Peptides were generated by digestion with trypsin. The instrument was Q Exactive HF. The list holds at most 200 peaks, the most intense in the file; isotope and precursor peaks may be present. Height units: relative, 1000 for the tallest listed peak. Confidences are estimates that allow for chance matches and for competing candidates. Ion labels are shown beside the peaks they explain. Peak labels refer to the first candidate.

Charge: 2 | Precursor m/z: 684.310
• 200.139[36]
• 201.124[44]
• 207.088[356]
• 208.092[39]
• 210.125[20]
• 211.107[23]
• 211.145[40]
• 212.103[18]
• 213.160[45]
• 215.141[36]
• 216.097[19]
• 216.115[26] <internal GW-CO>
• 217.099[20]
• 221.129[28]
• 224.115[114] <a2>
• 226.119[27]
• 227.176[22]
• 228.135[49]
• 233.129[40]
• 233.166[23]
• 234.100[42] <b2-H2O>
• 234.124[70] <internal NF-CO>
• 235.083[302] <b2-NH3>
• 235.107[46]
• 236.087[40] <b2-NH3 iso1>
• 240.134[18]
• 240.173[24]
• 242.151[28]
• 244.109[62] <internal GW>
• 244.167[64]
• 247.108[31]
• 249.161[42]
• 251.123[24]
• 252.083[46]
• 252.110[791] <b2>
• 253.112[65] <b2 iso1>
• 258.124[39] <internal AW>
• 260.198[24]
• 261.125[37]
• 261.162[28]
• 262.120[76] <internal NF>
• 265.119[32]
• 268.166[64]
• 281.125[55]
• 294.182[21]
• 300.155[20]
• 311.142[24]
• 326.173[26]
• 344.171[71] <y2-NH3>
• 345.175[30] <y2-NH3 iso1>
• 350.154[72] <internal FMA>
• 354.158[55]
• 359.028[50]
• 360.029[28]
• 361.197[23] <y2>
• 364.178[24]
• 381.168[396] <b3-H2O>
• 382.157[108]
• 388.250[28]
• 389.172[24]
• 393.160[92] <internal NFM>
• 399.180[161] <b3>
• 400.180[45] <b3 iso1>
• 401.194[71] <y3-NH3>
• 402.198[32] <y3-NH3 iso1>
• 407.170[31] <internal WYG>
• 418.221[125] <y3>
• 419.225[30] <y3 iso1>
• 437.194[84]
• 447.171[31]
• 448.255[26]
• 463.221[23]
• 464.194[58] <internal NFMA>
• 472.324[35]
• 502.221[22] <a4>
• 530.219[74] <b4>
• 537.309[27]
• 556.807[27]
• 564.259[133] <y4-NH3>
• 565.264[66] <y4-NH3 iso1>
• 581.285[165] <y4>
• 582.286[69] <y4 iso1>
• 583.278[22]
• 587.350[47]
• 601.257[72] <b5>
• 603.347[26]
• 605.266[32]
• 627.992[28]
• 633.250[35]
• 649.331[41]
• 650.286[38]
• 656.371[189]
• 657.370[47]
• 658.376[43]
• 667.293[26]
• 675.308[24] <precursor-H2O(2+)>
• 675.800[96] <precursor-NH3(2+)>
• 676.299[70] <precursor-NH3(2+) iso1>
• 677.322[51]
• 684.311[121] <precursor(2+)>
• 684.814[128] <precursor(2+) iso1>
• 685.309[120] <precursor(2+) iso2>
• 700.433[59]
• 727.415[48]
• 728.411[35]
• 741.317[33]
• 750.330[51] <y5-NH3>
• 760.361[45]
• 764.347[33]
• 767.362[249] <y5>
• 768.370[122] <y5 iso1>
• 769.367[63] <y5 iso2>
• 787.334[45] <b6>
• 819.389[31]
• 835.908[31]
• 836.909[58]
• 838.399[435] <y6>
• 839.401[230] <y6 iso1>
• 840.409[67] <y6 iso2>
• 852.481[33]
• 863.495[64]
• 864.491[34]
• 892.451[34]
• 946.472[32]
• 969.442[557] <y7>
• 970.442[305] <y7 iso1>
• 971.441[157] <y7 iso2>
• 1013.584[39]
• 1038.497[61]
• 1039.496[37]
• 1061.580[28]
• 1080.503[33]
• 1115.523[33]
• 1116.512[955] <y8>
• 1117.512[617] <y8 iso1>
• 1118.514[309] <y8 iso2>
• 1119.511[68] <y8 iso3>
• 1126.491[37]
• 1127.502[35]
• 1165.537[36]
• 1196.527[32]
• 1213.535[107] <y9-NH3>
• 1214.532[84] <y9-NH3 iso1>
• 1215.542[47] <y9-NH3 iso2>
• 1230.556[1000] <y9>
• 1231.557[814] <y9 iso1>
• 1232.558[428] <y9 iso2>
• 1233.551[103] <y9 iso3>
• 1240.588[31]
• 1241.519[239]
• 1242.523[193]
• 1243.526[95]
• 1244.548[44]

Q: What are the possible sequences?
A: HNFMAWYGWR
Confidence: almost certain